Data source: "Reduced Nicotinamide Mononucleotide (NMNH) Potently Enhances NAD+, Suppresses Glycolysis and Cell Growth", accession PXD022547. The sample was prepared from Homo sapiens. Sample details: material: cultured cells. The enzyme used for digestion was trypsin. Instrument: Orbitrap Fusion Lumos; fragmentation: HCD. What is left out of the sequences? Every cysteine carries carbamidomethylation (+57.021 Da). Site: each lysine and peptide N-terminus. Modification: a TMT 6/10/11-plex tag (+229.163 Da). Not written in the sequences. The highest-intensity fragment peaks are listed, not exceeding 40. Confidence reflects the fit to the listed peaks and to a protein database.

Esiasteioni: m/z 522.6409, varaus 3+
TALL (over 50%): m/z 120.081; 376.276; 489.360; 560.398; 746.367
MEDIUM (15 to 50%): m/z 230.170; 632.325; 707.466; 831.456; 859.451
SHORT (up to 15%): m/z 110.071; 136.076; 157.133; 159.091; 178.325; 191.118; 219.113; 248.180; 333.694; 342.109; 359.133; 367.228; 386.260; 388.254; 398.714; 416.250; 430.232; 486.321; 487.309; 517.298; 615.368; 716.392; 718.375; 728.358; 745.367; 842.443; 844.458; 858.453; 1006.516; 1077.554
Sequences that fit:
  WTDNIFAIK (near certain)
PTMs: only the fixed ones | Molecular formula: C69[13C]8H118N14[15N]2O18 | Calculated monoisotopic mass: 1564.9019 Da | Share of listed intensity explained: 90% | Cleavages seen: 8 of 8 | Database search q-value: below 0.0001 | Protein match: Meiotic nuclear division protein 1 homolog (MND1, Q9BWT6) | Organism: Homo sapiens | Precursor neutral mass: 1564.901 Da | Residues the ladder does not order: none
Fragment assignments: 376.276 y1 | 489.360 y2 | 560.398 y3 | 707.466 y4 | 416.250 b1 | 517.298 b2 | 632.325 b3 | 746.367 b4 | 859.451 b5 | 1006.516 b6 | 1077.554 b7 | 728.358 b4-H2O | 388.254 a1 | 718.375 a4 | 831.456 a5 | 191.118 internal FA-CO | 219.113 internal FA | 120.081 imm F | 159.091 imm W | 230.170 whole tag